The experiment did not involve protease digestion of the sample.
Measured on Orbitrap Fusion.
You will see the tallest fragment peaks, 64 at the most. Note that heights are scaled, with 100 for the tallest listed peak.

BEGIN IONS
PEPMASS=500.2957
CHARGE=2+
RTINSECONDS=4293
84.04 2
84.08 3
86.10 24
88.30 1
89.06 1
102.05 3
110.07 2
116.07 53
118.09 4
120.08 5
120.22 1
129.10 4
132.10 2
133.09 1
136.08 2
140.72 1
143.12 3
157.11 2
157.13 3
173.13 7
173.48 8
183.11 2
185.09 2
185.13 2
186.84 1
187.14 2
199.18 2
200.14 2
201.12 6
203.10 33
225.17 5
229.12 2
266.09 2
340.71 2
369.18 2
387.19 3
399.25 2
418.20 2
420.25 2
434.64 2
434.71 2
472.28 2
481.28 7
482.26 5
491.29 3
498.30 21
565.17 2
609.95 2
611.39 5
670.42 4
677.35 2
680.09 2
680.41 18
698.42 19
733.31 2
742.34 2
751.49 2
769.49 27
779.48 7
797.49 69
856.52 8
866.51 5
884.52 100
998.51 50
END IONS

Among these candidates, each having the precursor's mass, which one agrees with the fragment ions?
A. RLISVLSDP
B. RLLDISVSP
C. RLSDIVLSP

(B)
b and y ions matched: 3 for A, 8 for B and 5 for C.

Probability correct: 99%
Peak identities: 884.52 is b8, 797.49 is b7, 116.07 is y1, 203.10 is y2, 769.49 is a7, 86.10 is Imm-L/I, 498.30 is b4, 698.42 is b6, 680.41 is b6-H2O, 856.52 is a8, 173.13 is int IS-CO, 481.28 is b4-NH3, 779.48 is b7-H2O, 201.12 is int IS, 866.51 is b8-H2O, 611.39 is b5, 670.42 is a6, 491.29 is precursor-H2O(2+), 399.25 is b7(2+), 229.12 is int LD, 185.09 is y2-H2O, 340.71 is b6-H2O(2+), 183.11 is int IS-H2O